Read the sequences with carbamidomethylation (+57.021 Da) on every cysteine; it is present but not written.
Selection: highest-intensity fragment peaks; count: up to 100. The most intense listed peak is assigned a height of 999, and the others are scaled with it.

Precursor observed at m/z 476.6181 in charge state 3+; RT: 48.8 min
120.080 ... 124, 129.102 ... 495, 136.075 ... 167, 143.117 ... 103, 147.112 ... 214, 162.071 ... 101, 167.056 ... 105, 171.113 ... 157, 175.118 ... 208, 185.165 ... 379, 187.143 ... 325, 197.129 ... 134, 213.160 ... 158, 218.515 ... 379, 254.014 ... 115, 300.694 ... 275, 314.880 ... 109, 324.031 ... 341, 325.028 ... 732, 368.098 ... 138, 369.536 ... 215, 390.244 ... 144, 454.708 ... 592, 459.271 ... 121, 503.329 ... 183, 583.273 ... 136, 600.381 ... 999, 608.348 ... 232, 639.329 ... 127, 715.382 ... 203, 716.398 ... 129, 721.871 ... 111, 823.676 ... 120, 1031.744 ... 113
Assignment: IVKDMQLPLSKR
Assignment confidence: 99%
Competing matches: -
Mods: none
Elemental formula: C63H114N18O17S
Calculated mass: 1426.8330 Da
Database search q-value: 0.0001
Protein match: Dipeptidase PepV (BATR1942_12795, A0ABN3ZEQ4)
Measured neutral mass: 1426.832 Da
Order not fixed by the main ion series: I1-V2, K3-Q6, S10-K11
Peak identities: {"y1+ +R": 175.118, "y3+ +SK": 390.244, "y4+ +L": 503.329, "y5+ +P": 600.381, "y5++": 300.694, "y10++": 608.348, "b2+ +IV": 213.160, "b6+": 715.382, "a2+": 185.165}

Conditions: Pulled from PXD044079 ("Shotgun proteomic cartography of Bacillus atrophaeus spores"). Sample source (organism): Bacillus atrophaeus ATCC 9372. Sample conditions: strain: ATCC 9372; material: spores; extract: SDS-PAGE single band, trypsin digest. Peptides were produced with trypsin as the protease. Instrument = Q Exactive HF.